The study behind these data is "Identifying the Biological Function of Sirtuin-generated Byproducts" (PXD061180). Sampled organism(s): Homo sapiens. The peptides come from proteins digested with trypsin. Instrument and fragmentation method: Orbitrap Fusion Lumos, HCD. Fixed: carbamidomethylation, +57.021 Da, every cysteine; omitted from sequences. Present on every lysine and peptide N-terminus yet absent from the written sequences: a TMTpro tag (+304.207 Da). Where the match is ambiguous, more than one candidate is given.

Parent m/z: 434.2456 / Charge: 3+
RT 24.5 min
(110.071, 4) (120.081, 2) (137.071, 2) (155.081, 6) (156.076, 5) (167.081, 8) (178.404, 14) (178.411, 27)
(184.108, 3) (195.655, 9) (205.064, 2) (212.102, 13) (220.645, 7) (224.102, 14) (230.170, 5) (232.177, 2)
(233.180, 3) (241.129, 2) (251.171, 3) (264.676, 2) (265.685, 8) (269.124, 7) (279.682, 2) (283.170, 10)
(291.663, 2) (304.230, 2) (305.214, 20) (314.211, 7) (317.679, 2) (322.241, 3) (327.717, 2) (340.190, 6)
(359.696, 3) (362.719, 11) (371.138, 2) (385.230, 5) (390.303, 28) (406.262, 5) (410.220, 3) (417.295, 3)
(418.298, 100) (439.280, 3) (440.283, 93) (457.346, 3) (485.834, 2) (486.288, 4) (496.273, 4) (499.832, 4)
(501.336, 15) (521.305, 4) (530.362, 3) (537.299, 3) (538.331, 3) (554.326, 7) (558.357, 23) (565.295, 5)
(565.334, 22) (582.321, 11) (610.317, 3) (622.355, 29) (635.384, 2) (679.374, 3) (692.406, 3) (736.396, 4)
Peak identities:
- 679.374: y5
- 340.190: y5^2+
- 736.396: y6
- 418.298: b1
- 565.334: b2
- 622.355: b3
- 359.696: y6-H2O^2+
- 501.336: b2-CH4SO
- 558.357: b3-CH4SO
- 390.303: a1
- 305.214: whole tag
Assignment: LM(+15.99)GDYLLR
How sure: uncertain
Next best: none in contention